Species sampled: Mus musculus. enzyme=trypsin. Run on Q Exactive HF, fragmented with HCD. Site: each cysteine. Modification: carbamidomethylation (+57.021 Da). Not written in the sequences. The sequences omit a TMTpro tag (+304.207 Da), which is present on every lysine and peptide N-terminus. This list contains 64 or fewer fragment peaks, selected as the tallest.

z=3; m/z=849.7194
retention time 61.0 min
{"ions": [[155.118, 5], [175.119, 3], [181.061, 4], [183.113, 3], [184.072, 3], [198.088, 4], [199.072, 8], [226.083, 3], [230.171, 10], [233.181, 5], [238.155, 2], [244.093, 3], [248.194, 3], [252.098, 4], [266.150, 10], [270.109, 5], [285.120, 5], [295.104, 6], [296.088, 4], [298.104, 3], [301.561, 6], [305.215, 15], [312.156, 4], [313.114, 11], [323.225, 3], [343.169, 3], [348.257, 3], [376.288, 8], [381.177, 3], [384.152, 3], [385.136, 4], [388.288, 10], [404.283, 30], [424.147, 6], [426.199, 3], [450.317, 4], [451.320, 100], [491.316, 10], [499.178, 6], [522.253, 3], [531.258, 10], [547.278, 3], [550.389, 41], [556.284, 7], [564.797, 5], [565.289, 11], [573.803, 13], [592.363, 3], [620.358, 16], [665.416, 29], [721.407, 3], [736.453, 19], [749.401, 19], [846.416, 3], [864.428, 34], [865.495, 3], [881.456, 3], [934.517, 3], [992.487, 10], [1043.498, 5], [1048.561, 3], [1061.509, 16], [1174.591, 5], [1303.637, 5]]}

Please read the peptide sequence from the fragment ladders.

Neutral mass 2546.136 Da (precursor m/z 849.7194, 3+).

y-ion ladder, read starting at the C-terminus, from H2O plus a proton (19.018):
y1 451.320: +432.302 = K(+304.21)
y2 550.389: +99.069 = V
y3 665.416: +115.027 = D
y4 736.453: +71.037 = A
y5 865.495: +129.042 = E
From: last y ion; to: whole peptide (MH+); difference: 1681.65 = a stretch of undetermined residues

b series, read from the N-terminus, starting from a proton (1.007):
b1 404.283: +403.276 = V with the terminal +304.21
b2 491.316: +87.033 = S
b3 620.358: +129.042 = E
b4 749.401: +129.043 = E
b5 864.428: +115.027 = D
b6 992.487: +128.059 = Q

Across the two ladders, b 992.487 to the complement of y 865.495: 690.17 = a stretch of undetermined residues

What the steps support is VSEEDQ[gap 690.17]EADVK; they leave the rest open.

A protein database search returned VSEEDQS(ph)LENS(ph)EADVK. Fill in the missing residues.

690.17 = S(ph)LENS(ph) (calculated 690.166)
Total: 2546.132 Da calculated, 2546.136 Da from the precursor.

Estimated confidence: 99%
Labelled peaks: 244.093: int. DQ | 305.215: whole tag | 376.288: a1 | 404.283: b1 | 451.320: y1 | 491.316: b2 | 550.389: y2 | 592.363: a3 | 620.358: b3 | 665.416: y3 | 721.407: a4 | 736.453: y4 | 749.401: b4 | 846.416: b5-H2O | 864.428: b5 | 865.495: y5 | 934.517: y6-H3PO4 | 992.487: b6 | 1048.561: y7-H3PO4 | 1061.509: b7-H3PO4 | 1174.591: b8-H3PO4 | 1303.637: b9-H3PO4